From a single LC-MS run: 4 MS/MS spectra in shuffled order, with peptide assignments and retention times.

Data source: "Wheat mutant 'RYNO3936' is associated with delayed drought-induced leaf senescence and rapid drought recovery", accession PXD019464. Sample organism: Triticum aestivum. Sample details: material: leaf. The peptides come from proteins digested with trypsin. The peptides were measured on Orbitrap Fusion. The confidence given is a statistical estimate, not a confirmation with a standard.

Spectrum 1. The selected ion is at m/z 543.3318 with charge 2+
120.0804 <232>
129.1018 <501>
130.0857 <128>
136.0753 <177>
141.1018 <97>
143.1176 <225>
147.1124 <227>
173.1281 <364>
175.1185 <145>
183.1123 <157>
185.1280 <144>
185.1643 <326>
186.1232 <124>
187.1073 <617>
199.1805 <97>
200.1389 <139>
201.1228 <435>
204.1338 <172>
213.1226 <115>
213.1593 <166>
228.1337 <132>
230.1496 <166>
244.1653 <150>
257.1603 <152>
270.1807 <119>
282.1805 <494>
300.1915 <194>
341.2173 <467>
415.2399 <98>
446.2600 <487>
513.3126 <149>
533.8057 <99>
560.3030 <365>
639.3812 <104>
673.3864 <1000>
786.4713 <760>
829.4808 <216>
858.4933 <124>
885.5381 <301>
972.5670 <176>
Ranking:
* LSVIINPTTK (prob. 99%)
Annotated peaks: 147.11 (y1 +K); 446.26 (y4 +PTT); 560.30 (y5 +N); 673.39 (y6 +I); 786.47 (y7 +I); 885.54 (y8 +V); 972.57 (y9 +S); 201.12 (b2 +LS); 300.19 (b3 +V); 129.10 (y1-H2O); 130.09 (y1-NH3); 230.15 (y2-H2O); 183.11 (b2-H2O); 282.18 (b3-H2O); 173.13 (a2); 185.16 (int(VI-CO)); 187.11 (int(SV)); 200.14 (int(IN-CO)); 213.16 (int(VI)); 228.13 (int(IN)); 341.22 (int(IIN))
RT (min): 70.9

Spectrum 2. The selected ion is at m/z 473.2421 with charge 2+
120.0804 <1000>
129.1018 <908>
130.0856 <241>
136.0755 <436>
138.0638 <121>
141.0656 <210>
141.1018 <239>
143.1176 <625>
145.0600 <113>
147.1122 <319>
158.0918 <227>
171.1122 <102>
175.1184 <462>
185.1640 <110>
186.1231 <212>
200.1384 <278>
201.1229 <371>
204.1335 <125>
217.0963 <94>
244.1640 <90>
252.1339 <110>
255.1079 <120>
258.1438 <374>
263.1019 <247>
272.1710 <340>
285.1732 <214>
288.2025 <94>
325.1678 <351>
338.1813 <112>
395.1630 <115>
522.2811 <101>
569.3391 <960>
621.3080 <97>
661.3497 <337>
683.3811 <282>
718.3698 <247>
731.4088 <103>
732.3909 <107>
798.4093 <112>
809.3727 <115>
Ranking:
* FDNPTVPR (prob. 99%)
Annotated peaks: 175.12 (y1 +R); 272.17 (y2 +P); 569.34 (y5 +PTV); 285.17 (y5++); 683.38 (y6 +N); 798.41 (y7 +D); 263.10 (b2 +FD); 158.09 (y1-NH3); 120.08 (immonium F)
RT (min): 52.7

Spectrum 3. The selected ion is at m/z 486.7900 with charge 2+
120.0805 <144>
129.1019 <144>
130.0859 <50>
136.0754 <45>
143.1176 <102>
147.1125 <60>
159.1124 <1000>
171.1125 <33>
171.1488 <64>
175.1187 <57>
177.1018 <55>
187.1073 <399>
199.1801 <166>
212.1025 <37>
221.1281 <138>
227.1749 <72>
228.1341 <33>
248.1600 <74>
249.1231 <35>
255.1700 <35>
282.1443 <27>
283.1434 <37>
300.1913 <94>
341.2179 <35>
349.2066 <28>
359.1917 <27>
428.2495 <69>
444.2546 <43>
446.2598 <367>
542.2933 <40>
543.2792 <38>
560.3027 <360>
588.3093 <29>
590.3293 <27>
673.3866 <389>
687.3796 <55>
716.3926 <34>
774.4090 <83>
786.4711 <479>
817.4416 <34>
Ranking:
* SVIINPTTK (prob. 99%)
Annotated peaks: 147.11 (y1 +K); 248.16 (y2 +T); 349.21 (y3 +T); 446.26 (y4 +P); 560.30 (y5 +N); 673.39 (y6 +I); 786.47 (y7 +I); 187.11 (b2 +SV); 300.19 (b3 +I); 129.10 (y1-H2O); 130.09 (y1-NH3); 428.25 (y4-H2O); 542.29 (y5-H2O); 543.28 (y5-NH3); 159.11 (a2); 199.18 (int(II-CO)); 212.10 (int(NP)); 227.17 (int(II)); 228.13 (int(IN)); 341.22 (int(IIN))
RT (min): 52.8

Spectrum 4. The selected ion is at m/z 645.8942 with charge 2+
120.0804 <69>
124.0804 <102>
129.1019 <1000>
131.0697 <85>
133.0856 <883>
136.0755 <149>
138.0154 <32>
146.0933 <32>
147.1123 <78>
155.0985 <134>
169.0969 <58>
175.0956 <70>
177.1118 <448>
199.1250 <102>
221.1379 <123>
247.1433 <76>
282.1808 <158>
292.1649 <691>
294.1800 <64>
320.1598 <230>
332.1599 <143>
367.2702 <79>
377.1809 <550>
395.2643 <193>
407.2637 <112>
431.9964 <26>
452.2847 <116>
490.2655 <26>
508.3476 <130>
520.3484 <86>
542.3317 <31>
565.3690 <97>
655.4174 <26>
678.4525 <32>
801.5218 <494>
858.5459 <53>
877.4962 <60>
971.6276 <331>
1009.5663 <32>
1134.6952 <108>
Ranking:
* [Carbamidomethyl]-VYGLPALILFK (prob. 90%)
Annotated peaks: 147.11 (y1 +K); 294.18 (y2 +F); 407.26 (y3 +L); 520.35 (y4 +I); 801.52 (y7 +PAL); 971.63 (y9 +GL); 1134.70 (y10 +Y); 320.16 (b2 +[Carbamidomethyl]-VY); 377.18 (b3 +G); 490.27 (b4 +L); 129.10 (a1); 292.16 (a2); 169.10 (int(PA)); 282.18 (int(LPA)); 395.26 (int(LPAL)); 508.35 (int(PALIL)); 655.42 (int(PALILF)); 120.08 (immonium F); 136.08 (immonium Y)
RT (min): 91.3